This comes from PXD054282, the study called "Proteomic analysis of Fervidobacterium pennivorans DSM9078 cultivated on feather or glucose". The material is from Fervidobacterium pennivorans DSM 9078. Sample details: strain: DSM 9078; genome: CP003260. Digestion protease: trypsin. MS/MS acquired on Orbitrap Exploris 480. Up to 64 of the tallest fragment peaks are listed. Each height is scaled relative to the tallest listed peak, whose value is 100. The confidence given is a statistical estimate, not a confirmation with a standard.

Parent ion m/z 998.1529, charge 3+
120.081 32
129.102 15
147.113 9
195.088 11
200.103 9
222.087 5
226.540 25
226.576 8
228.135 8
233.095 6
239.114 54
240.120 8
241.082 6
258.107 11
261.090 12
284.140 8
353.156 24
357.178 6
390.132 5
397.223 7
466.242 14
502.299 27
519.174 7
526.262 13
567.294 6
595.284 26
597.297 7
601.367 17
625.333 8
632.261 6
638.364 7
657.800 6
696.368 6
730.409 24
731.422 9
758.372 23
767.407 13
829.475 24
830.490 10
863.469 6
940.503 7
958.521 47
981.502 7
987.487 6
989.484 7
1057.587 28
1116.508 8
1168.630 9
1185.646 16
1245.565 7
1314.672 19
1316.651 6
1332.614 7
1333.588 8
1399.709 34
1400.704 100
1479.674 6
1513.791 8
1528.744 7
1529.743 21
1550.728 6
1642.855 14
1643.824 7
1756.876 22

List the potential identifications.
MEEELKNLEESFAQEQVEVEVGGGALK, probability 0.99

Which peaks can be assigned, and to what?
[(147.113, "y1"), (502.299, "y6"), (601.367, "y7"), (730.409, "y8"), (829.475, "y9"), (958.521, "y10"), (1057.587, "y11"), (1185.646, "y12"), (1314.672, "y13"), (1513.791, "y15"), (261.090, "b2"), (390.132, "b3"), (519.174, "b4"), (632.261, "b5"), (987.487, "b8"), (1116.508, "b9"), (1245.565, "b10"), (1332.614, "b11"), (1479.674, "b12"), (1550.728, "b13"), (129.102, "y1-H2O"), (940.503, "y10-H2O"), (1168.630, "y12-NH3"), (1642.855, "y16-H2O"), (1643.824, "y16-NH3"), (657.800, "b11-H2O++"), (233.095, "a2"), (357.178, "internal NLE"), (120.081, "imm. F")]

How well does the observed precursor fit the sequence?
A theoretical m/z of 998.1534 puts the error at -0.5 ppm.

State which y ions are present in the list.
y1, y6, y7, y8, y9, y10, y11, y12, y13 and y15.

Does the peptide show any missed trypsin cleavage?
No cut occurred after K6, so the count is 1.

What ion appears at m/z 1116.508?
Identity of m/z 1116.508: b9 - the first 9 residues (MEEELKNLE), charge 1+.